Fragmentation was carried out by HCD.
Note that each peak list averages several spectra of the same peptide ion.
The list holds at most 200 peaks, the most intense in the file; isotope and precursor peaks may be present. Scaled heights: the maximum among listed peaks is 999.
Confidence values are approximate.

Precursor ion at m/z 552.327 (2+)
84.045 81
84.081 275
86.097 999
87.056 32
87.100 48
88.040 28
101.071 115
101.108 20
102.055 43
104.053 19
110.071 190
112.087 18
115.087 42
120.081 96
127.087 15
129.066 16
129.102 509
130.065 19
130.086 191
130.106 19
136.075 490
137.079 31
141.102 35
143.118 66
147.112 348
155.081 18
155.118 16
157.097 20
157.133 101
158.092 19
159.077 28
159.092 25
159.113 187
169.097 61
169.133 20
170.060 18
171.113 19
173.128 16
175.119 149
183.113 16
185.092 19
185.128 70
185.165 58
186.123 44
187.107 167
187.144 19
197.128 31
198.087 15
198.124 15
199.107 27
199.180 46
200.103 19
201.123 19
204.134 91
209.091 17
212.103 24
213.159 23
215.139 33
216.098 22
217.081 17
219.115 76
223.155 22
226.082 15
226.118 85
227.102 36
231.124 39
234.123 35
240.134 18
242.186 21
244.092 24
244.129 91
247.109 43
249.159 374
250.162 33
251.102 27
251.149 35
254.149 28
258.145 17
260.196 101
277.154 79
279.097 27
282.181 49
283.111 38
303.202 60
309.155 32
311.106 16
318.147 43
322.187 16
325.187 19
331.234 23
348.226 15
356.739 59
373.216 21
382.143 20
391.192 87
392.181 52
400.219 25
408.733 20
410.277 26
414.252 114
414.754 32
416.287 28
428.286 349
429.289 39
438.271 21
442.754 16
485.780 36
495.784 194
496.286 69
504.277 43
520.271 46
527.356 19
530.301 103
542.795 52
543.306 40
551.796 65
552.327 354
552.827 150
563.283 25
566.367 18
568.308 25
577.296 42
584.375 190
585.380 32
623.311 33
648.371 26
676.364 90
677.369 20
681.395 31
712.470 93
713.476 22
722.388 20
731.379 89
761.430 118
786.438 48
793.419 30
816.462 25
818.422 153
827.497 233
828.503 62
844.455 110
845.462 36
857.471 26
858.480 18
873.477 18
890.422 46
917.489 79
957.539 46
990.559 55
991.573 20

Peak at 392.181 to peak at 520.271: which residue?
A gap of 128.090 fits lysine (K), residue mass 128.095.

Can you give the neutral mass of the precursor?
1102.639 Da, obtained as 2 × (m/z − 1.00728).

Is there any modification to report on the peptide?
No, nothing to report.

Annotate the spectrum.
147.112 -> y1 +K; 260.196 -> y2 +L; 331.234 -> y3 +A; 428.286 -> y4 +P; 527.356 -> y5 +V; 584.375 -> y6 +G; 712.470 -> y7 +K; 356.739 -> y7 2+; 827.497 -> y8 +D; 414.252 -> y8 2+; 990.559 -> y9 +Y; 495.784 -> y9 2+; 277.154 -> b2 +LY; 392.181 -> b3 +D; 520.271 -> b4 +K; 577.296 -> b5 +G; 676.364 -> b6 +V; 844.455 -> b8 +PA; 957.539 -> b9 +L; 129.102 -> y1-H2O; 130.086 -> y1-NH3; 242.186 -> y2-H2O; 410.277 -> y4-H2O; 348.226 -> y7-NH3 2+; 249.159 -> a2; 648.371 -> a6; 816.462 -> a8; 552.327 -> parent 2+; 141.102 -> PA-CO internal; 157.097 -> GV internal; 157.133 -> AL-CO internal; 169.097 -> PA internal; 169.133 -> VP-CO internal; 185.128 -> AL internal; 186.123 -> KG internal; 197.128 -> VP internal; 244.129 -> DK internal; 251.102 -> YD-CO internal; 254.149 -> GVP internal; 279.097 -> YD internal; 282.181 -> PAL internal; 325.187 -> GVPA internal; 400.219 -> DKGV internal; 84.081 -> Imm-K-NH3; 86.097 -> Imm-L/I; 88.040 -> Imm-D; 101.108 -> Imm-K; 136.075 -> Imm-Y; 87.100 -> Imm-L/I isotope; 130.106 -> y1-H2O isotope; 137.079 -> Imm-Y isotope; 250.162 -> a2 isotope; 414.754 -> y8 2+ isotope; 429.289 -> y4 isotope; 496.286 -> y9 2+ isotope; 552.827 -> parent 2+ isotope; 585.380 -> y6 isotope; 677.369 -> b6 isotope; 713.476 -> y7 isotope; 828.503 -> y8 isotope; 845.462 -> b8 isotope; 991.573 -> y9 isotope

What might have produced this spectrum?
LYDKGVPALK (0.99)

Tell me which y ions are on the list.
y1, y2, y3, y4, y5, y6, y7, y8 and y9.

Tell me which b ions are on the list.
b2, b3, b4, b5, b6, b8 and b9.

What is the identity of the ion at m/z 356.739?
What appears at m/z 356.739 is y7 2+, namely the last 7 residues (KGVPALK), charge 2+.